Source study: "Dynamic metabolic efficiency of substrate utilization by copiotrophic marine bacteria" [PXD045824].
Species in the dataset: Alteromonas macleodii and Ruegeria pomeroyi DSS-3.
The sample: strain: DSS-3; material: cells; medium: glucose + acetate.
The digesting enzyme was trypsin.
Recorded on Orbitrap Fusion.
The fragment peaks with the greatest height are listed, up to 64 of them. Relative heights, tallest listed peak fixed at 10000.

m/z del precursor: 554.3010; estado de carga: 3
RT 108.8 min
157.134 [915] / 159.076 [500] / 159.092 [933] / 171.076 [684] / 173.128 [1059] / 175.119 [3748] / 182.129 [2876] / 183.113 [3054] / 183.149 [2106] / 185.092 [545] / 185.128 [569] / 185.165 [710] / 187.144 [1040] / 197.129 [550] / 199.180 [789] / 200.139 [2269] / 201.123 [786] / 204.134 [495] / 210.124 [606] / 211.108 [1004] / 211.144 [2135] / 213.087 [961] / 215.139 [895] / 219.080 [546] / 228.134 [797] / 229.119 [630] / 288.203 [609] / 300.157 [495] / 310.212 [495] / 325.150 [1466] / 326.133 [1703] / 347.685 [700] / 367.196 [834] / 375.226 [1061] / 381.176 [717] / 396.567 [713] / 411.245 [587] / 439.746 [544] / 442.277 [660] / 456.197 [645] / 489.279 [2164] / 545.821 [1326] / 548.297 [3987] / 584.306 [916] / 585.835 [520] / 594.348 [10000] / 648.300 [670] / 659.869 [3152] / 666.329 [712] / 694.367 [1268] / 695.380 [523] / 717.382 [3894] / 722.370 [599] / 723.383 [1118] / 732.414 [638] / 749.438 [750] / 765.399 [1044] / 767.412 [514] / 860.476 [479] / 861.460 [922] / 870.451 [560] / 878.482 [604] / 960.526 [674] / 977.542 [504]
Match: QVDMPLVEAYLARR
Probability: 99%
Mods: none
Calculated mass: 1659.8767 Da
Cleavages seen: 8 of 13
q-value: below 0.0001
From protein: DNA topoisomerase 1 (topA, Q5LNX4)
Protein positions: 130-143
Precursor neutral mass: 1659.881 Da
Peak assignments:
175.119,y1 +R
749.438,y6
375.226,y6++
878.482,y7 +E
439.746,y7++
977.542,y8 +V
489.279,y8++
545.821,y9++ +L
594.348,y10++ +P
659.869,y11++ +M
717.382,y12++ +D
228.134,b2 +QV
732.414,y6-NH3
860.476,y7-H2O
861.460,y7-NH3
960.526,y8-NH3
585.835,y10-NH3++
210.124,b2-H2O
211.108,b2-NH3
325.150,b3-H2O
326.133,b3-NH3
666.329,b6-H2O
765.399,b7-H2O
200.139,a2
548.297,parent-H2O+++
157.134,int LA-CO
183.149,int PL-CO
185.128,int LA
201.123,int VE-CO
211.144,int PL
229.119,int VE
300.157,int VEA
310.212,int PLV